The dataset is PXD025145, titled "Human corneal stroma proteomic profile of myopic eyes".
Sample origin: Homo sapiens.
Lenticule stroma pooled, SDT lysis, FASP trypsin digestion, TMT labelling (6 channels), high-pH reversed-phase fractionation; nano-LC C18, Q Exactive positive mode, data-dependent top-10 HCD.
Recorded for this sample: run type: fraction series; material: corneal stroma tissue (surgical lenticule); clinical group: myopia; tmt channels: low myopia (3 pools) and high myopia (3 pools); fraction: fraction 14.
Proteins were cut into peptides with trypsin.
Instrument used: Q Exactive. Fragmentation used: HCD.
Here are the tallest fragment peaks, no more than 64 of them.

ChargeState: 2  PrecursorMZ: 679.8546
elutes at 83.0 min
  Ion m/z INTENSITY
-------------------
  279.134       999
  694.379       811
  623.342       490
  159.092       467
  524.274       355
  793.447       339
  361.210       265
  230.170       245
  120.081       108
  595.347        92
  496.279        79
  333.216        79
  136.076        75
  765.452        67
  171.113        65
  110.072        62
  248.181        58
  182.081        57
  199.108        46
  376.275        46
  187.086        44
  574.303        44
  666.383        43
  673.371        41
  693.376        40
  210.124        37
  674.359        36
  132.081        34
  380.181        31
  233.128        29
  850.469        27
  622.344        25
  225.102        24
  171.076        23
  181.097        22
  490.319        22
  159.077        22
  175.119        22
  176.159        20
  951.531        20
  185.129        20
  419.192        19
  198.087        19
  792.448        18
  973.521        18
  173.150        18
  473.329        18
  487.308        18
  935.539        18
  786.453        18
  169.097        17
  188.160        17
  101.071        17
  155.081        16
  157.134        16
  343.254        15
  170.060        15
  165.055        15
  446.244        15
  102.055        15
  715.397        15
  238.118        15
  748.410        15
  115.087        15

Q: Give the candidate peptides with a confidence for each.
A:
* (+229.16)-MYVAVWTPY (99%)

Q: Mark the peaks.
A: 182.081 y1+, 279.134 y2+, 380.181 y3+, 361.210 b1+, 524.274 b2+, 623.342 b3+, 694.379 b4+, 793.447 b5+, 333.216 a1+, 496.279 a2+, 595.347 a3+, 666.383 a4+, 765.452 a5+, 171.113 int VA, 181.097 int TP-H2O, 199.108 int TP, 136.076 immonium Y, 159.092 immonium W, 230.170 whole tag

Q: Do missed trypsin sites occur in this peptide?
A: Count: 0.

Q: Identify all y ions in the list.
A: y1, y2 and y3.

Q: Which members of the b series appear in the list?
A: b1, b2, b3, b4 and b5.

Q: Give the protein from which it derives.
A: Coagulation factor XIII A chain (F13A1, P00488), residues 160 to 168.